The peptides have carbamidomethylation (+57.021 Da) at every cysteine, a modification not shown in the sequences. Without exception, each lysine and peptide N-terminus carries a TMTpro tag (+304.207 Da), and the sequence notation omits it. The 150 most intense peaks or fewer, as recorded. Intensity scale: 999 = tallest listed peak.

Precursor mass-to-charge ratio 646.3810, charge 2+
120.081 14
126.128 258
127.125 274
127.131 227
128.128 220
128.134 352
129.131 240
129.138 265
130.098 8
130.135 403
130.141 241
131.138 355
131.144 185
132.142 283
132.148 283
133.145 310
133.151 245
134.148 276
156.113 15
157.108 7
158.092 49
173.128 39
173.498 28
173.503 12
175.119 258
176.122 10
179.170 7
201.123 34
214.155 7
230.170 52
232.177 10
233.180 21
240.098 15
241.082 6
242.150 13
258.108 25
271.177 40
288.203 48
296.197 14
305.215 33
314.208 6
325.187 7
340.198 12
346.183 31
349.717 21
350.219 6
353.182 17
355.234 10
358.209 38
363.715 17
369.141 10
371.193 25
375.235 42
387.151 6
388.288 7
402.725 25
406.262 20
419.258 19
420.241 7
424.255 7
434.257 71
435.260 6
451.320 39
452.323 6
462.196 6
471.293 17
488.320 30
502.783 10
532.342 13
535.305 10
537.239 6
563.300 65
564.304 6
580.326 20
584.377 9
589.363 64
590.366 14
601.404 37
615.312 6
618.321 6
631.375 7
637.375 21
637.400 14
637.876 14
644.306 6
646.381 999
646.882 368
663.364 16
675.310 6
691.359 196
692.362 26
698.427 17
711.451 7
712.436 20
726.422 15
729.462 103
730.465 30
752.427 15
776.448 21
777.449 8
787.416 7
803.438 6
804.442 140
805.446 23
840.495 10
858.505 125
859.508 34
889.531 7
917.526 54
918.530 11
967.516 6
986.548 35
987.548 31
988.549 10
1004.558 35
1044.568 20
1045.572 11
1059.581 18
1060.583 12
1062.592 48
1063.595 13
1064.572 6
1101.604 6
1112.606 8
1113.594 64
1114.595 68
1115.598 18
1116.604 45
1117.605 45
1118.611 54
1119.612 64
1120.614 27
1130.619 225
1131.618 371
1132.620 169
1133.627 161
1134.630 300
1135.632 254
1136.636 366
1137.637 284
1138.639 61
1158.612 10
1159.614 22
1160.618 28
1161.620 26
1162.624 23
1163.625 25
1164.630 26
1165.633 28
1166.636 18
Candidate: EEQLLSLR, probability 99%
Modified residues: only the fixed ones | Chemical formula: C50[13C]7H99N13[15N]2O18 | Precursor mass error: +0.5 ppm | Share of listed intensity explained: 67% | Cleavages seen: 7 of 7 | Residues the ladder does not order: none
Identified fragments: 175.119 = y(1); 288.203 = y(2); 375.235 = y(3); 488.320 = y(4); 601.404 = y(5); 729.462 = y(6); 858.505 = y(7); 434.257 = b(1); 563.300 = b(2); 691.359 = b(3); 804.442 = b(4); 917.526 = b(5); 1004.558 = b(6); 157.108 = y(1)-H2O; 158.092 = y(1)-NH3; 271.177 = y(2)-NH3; 358.209 = y(3)-NH3; 471.293 = y(4)-NH3; 584.377 = y(5)-NH3; 711.451 = y(6)-H2O; 712.436 = y(6)-NH3; 840.495 = y(7)-H2O; 787.416 = b(4)-NH3; 986.548 = b(6)-H2O; 406.262 = a(1); 535.305 = a(2); 663.364 = a(3); 776.448 = a(4); 889.531 = a(5); 637.375 = precursor-H2O++; 646.381 = precursor++; 296.197 = int. LLS-H2O; 314.208 = int. LLS; 353.182 = int. EQL-H2O; 355.234 = int. QLL; 371.193 = int. EQL; 305.215 = tag ion; 126.128 = reporter ion; 127.125 = reporter ion; 127.131 = reporter ion; 128.128 = reporter ion; 128.134 = reporter ion; 129.131 = reporter ion; 129.138 = reporter ion; 130.135 = reporter ion; 130.141 = reporter ion; 131.138 = reporter ion; 131.144 = reporter ion; 132.142 = reporter ion; 132.148 = reporter ion; 133.145 = reporter ion; 133.151 = reporter ion; 134.148 = reporter ion; 176.122 = y(1) iso1; 435.260 = b(1) iso1; 564.304 = b(2) iso1; 637.876 = precursor-H2O++ iso1; 646.882 = precursor++ iso1; 692.362 = b(3) iso1; 730.465 = y(6) iso1; 777.449 = a(4) iso1; 805.446 = b(4) iso1; 859.508 = y(7) iso1; 918.530 = b(5) iso1; 987.548 = b(6)-H2O iso1; 988.549 = b(6)-H2O iso2

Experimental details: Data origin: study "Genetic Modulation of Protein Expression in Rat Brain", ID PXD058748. Source species: Rattus norvegicus. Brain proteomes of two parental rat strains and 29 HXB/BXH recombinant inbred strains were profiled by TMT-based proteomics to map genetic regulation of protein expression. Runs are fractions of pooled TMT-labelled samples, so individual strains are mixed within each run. Sample conditions: material: whole brain. Digestion was done with trypsin. The spectra come from Orbitrap Fusion, and fragmentation was by HCD.